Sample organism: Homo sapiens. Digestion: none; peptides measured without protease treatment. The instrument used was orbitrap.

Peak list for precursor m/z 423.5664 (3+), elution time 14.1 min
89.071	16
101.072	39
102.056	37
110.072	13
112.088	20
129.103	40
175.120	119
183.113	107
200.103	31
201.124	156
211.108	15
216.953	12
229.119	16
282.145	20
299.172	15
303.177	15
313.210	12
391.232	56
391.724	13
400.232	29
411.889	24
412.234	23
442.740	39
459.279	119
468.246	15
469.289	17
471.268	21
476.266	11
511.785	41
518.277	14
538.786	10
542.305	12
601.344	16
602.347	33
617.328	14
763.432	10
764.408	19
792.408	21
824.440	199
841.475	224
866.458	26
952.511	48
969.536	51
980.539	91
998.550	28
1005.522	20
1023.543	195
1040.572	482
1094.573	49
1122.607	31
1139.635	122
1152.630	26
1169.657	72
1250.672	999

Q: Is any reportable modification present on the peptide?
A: The answer is no.

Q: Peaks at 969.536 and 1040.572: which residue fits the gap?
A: Gap 71.036: alanine (A), residue mass 71.037.

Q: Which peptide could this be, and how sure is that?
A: EVAQPREQRR [confident]

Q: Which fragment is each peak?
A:
y8 1040.572
y6 841.475
y8-NH3 1023.543
a2 201.124
y9 1139.635
y1 175.120
y3 459.279
y7 969.536
b9 1094.573
y7-NH3 952.511
y8-H2O++ 511.785
immonium Q 101.072
a1 102.056
int(AQ) 200.103
y9-NH3 1122.607
y6-H2O++ 412.234
b7-H2O 792.408
immonium R-NH3 112.088
b3-H2O 282.145
b2 229.119
b2-H2O 211.108
int(VAQ) 299.172
y2-H2O 313.210
y7-H2O++ 476.266
b9-H2O++ 538.786

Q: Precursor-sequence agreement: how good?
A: From the calculated m/z, 423.5655, an error of +2.2 ppm follows.